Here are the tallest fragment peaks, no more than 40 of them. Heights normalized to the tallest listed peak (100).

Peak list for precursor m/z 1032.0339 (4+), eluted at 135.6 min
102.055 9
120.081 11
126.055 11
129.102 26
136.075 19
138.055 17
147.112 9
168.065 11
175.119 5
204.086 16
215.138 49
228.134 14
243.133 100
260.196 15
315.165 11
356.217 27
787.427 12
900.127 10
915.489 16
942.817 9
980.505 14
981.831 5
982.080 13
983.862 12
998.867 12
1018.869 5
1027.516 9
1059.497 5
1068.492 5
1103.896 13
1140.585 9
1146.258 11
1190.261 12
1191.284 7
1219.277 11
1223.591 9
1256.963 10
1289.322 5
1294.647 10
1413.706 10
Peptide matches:
1. LELNSMQEQLIQAQNTLKQNEKEEQQLQGNINELK as its M+1 isotope (prob. 50%)
Precursor neutral mass: 4124.106 Da (M+1 peak)
Assigned peaks: 243.133 = b2, 215.138 = a2, 356.217 = b3, 129.102 = y1-18, 915.489 = y8, 260.196 = y2, 228.134 = internal LN, 787.427 = y7, 1146.258 = y29(3+), 315.165 = internal LNS, 1294.647 = y33(3+), 1256.963 = y32(3+), 1027.516 = precursor-17(4+), 147.112 = y1, 102.055 = E immonium

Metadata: Species: Homo sapiens. Proteins were cut into peptides with trypsin. Fragmentation was carried out by HCD.